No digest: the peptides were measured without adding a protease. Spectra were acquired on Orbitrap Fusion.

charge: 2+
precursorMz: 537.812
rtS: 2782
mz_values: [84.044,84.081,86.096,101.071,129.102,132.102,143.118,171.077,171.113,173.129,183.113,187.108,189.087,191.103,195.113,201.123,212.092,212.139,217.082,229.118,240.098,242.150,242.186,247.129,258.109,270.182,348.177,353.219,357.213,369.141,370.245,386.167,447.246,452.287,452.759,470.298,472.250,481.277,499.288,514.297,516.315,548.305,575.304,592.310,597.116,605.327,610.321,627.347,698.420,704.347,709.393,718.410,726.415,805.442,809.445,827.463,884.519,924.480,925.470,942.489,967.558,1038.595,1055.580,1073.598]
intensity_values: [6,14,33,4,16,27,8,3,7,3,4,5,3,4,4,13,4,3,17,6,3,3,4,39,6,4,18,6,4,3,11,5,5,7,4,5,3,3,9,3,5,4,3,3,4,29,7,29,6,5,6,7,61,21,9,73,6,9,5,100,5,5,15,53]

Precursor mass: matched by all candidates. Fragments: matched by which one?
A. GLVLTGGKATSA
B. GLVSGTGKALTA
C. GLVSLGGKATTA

Choose C, GLVSLGGKATTA.

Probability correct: 99%
Peak annotations: 84.08 (imm. K-NH3) | 86.10 (imm. L/I) | 143.12 (a2+) | 171.11 (b2+) | 191.10 (y2+) | 242.19 (a3+) | 270.18 (b3+) | 357.21 (b4+) | 452.29 (b5-H2O+) | 452.76 (y10++) | 470.30 (b5+) | 548.31 (y6+) | 605.33 (y7+) | 718.41 (y8+) | 805.44 (y9+) | 884.52 (b10+) | 967.56 (b11-H2O+)
Probable co-eluting peptide: KLQEQVTDL (2+, m/z 537.30): 132.10 (y1+) | 247.13 (y2+) | 348.18 (y3+) | 370.25 (b3+) | 447.25 (y4+) | 499.29 (b4+) | 575.30 (y5+) | 627.35 (b5+) | 704.35 (y6+) | 726.42 (b6+) | 827.46 (b7+) | 942.49 (b8+)